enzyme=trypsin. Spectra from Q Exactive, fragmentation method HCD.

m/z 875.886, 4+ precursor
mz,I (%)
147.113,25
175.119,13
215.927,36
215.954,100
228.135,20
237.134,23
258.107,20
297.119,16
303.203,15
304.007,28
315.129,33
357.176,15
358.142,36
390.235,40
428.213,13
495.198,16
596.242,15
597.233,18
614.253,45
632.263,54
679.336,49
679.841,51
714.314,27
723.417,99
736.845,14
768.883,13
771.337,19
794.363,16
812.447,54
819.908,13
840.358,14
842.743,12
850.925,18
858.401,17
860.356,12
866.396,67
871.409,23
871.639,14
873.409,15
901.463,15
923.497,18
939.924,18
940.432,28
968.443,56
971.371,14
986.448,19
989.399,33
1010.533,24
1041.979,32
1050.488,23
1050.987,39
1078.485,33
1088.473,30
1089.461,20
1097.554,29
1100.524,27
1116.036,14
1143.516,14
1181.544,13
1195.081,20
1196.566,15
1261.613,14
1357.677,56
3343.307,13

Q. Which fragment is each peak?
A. 723.417: y7 | 866.396: y17^2+ | 968.443: y19^2+ | 1357.677: y13 | 632.263: b7 | 679.841: y13^2+ M+1 | 679.336: y13^2+ | 614.253: b7-18 | 390.235: y4 | 358.142: internal PME | 989.399: b10 | 315.129: internal QEG | 1078.485: y21^2+ | 1088.473: b11 | 1097.554: y11 | 940.432: y18^2+ M+1 | 714.314: internal PMEVQE | 147.113: y1 | 1010.533: y10 | 237.134: internal HV | 228.135: internal VQ | 258.107: internal QE | 923.497: y9 | 939.924: y18^2+ | 794.363: y15^2+ | 297.119: internal QEG-18 | 357.176: internal EVQ | 303.203: y3 | 871.639: precursor-17^4+ | 860.356: b9

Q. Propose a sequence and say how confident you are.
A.
1. QGSGSSQPMEVQEGYGFGSDDPYSSAEPHVSGVK, 0.98

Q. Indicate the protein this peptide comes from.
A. Transcription intermediary factor 1-beta (TRIM28, E1BJG5), residues 439 to 472.

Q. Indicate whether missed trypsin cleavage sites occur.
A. No, none.